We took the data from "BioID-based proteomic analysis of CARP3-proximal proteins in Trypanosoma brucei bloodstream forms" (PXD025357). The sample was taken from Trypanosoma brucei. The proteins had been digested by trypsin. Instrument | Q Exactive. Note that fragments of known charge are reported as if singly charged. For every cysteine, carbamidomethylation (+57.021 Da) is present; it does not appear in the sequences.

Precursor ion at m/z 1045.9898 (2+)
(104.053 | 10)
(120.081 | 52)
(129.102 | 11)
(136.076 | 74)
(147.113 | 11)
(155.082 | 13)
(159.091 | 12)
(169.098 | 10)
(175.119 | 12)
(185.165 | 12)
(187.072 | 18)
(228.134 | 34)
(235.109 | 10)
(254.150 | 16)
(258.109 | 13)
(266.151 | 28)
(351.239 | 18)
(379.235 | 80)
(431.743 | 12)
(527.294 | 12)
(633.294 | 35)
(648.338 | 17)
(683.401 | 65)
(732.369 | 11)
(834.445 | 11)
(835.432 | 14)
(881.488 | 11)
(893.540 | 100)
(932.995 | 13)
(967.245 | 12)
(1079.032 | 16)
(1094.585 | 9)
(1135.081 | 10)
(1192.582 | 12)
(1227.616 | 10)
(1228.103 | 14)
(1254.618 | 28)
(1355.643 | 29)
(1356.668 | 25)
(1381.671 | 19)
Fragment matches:
ion	m/z
y1	147.113
y5	648.338
y7	834.445
y9	1094.585
y10	1254.618
y11	1355.643
b2	187.072
y1-H2O	129.102
immonium M	104.053
immonium F	120.081
immonium Y	136.076
Ranked matches:
1. GEYDSAITCFLSVQELMK [90%]
Mods: only the fixed ones | Error: -2.4 ppm | Share of listed intensity explained: 30% | Cleavages seen: 7 of 17 | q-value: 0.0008 | Source protein: CCR4-NOT transcription complex subunit 10 (Tb10.6k15.1820, Q38AA1) | Protein's organism: Trypanosoma brucei | Order taken from the database: G1-E2, Y3-I7, F10-L11, S12-V13, Q14-M17